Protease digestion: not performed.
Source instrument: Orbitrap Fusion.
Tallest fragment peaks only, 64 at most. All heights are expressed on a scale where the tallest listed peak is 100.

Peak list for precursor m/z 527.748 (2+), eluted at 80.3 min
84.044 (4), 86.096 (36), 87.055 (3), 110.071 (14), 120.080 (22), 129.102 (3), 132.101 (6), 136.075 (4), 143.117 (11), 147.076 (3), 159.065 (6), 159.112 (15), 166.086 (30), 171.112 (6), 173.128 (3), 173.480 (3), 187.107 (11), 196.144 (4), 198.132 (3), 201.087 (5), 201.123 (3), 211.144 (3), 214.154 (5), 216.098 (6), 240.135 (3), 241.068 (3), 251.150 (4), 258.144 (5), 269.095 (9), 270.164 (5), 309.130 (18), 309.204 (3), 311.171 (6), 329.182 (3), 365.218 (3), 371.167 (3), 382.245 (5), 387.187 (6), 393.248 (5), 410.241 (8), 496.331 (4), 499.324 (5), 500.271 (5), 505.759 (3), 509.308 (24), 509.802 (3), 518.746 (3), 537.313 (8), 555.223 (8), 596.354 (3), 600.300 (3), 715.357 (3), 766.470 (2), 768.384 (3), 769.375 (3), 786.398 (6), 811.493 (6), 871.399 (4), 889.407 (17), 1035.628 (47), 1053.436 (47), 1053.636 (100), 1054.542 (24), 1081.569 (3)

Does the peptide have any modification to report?
No.

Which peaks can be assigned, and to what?
y1 +F at 166.086 | y2 +C at 269.095 | y5 +TNA at 555.223 | b2 +SV at 187.107 | b3 +A at 258.144 | b4 +E at 387.187 | b5 +I at 500.271 | b7 +TN at 715.357 | b8 +A at 786.398 | b9 +C at 889.407 | b3-H2O at 240.135 | b8-H2O at 768.384 | b8-NH3 at 769.375 | b9-H2O at 871.399 | a2 at 159.112 | precursor-H2O^2 at 518.746 | int(ITN-H2O) at 311.171 | int(ITN) at 329.182 | imm(E-H2O) at 84.044 | imm(L/I) at 86.096 | imm(N) at 87.055 | imm(F) at 120.080

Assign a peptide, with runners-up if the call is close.
SVAEITNACF
Assignment confidence: high
Other contenders: none found

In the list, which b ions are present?
b2, b3, b4, b5, b7, b8 and b9.